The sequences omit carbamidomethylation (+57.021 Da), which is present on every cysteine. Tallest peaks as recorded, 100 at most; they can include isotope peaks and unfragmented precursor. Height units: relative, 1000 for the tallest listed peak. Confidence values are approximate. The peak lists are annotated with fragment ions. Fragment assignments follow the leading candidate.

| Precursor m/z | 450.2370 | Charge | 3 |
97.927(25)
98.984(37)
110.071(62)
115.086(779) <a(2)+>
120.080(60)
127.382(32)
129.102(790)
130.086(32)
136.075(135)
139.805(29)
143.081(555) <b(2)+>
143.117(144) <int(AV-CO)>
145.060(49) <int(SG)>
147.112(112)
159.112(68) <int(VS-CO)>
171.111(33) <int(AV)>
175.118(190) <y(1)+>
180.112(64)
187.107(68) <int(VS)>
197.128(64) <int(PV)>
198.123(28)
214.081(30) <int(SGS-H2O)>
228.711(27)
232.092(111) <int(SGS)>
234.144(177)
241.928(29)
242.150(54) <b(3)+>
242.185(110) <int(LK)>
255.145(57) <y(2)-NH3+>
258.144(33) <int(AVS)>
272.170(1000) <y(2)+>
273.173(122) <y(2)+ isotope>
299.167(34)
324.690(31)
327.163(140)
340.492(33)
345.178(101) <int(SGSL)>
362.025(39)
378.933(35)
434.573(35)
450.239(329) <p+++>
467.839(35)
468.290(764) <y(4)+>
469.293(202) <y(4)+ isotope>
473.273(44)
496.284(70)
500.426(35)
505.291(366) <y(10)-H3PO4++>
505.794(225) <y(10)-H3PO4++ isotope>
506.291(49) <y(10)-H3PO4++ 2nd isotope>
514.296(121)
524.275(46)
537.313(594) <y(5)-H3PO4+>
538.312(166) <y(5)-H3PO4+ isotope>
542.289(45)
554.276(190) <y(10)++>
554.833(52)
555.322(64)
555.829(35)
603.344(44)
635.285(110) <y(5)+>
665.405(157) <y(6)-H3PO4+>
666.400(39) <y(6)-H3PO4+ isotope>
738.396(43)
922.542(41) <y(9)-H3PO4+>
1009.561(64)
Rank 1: AAVSGSLKS[Phospho]PVPR
Certainty: secure
Close rivals: -
Calculated monoisotopic mass: 1347.6912 Da | Backbone bonds with an ion: 6 of 12

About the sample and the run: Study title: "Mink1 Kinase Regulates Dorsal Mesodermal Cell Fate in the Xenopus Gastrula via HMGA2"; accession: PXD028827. Species sampled: Xenopus tropicalis. The mass spectrometer was LTQ Orbitrap Elite.